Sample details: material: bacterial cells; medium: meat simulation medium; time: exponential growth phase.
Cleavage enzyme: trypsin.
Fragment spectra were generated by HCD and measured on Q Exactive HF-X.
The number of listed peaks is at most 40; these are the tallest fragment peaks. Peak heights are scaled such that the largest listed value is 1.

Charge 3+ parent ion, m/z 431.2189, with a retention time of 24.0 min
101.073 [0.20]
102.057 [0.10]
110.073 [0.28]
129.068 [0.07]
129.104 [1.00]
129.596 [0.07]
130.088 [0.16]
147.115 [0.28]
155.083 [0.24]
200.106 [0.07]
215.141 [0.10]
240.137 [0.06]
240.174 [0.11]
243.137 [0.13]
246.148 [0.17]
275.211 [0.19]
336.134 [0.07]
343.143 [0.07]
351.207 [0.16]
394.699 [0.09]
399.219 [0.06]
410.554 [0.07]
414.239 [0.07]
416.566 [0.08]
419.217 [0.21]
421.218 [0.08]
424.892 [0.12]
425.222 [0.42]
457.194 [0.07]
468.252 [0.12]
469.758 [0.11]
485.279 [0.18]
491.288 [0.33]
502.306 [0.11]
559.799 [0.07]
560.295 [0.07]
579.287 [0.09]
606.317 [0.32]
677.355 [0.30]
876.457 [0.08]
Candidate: ESHPHDVEITK (confidence 0.90)
Formula: C55H86N16O20; Calculated monoisotopic mass: 1290.6204 Da; Precursor error: +11.2 ppm; Share of listed intensity explained: 18%; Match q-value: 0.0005; Observed mass: 1290.635 Da; Residues the ladder does not order: E1-H3, H5-T10
Fragment matches: 102.057 (a1), 110.073 (H immonium), 130.088 (y1-17), 147.115 (y1), 336.134 (b3-18), 343.143 (b6-18^2), 421.218 (y7^2), 457.194 (b8-18^2), 469.758 (y8^2)